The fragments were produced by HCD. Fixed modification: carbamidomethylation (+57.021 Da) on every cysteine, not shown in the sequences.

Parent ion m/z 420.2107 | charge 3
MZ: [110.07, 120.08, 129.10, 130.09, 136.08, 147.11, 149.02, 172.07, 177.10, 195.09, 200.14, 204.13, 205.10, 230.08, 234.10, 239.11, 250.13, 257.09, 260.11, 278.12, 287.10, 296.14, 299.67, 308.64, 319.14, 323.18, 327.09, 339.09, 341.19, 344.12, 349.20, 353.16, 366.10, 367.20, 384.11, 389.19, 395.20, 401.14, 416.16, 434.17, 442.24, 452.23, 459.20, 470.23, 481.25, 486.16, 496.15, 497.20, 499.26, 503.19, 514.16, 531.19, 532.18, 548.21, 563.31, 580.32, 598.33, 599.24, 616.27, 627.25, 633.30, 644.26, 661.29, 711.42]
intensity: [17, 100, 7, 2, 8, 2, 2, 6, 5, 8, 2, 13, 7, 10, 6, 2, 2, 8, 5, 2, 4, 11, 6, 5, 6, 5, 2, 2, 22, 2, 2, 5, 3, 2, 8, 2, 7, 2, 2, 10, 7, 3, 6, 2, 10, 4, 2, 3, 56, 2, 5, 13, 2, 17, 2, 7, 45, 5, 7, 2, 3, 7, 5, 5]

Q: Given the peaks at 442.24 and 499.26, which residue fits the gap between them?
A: The residue matching the gap of 57.02 is glycine (G), residue mass 57.02.

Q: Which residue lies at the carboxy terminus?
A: That is lysine (K).

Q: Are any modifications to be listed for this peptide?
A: Modifications to report: none.

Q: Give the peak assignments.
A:
m/z 147.11: y1
m/z 204.13: y2
m/z 341.19: y3
m/z 442.24: y4
m/z 499.26: y5
m/z 250.13: y5++
m/z 598.33: y6
m/z 299.67: y6++
m/z 711.42: y7
m/z 205.10: b2
m/z 319.14: b3
m/z 434.17: b4
m/z 548.21: b5
m/z 661.29: b6
m/z 129.10: y1-H2O
m/z 130.09: y1-NH3
m/z 323.18: y3-H2O
m/z 481.25: y5-H2O
m/z 580.32: y6-H2O
m/z 416.16: b4-H2O
m/z 531.19: b5-NH3
m/z 644.26: b6-NH3
m/z 177.10: a2
m/z 633.30: a6
m/z 172.07: int. GN
m/z 195.09: int. HG
m/z 230.08: int. ND
m/z 239.11: int. TH
m/z 278.12: int. GTH-H2O
m/z 287.10: int. GND
m/z 296.14: int. GTH
m/z 344.12: int. NDN
m/z 353.16: int. GTHG
m/z 395.20: int. VGTH
m/z 401.14: int. GNDN
m/z 110.07: Imm-H
m/z 120.08: Imm-F

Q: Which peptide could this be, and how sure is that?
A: FGNDNIVGTHGK
Assignment confidence: 99%

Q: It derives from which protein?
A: Cubilin (CUBN, O60494), residues 1851 to 1862.

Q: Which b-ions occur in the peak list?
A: b2, b3, b4, b5 and b6.

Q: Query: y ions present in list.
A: y1, y2, y3, y4, y5, y6 and y7.

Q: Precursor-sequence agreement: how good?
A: By calculation the m/z is 420.2107, which means an error of +0.1 ppm.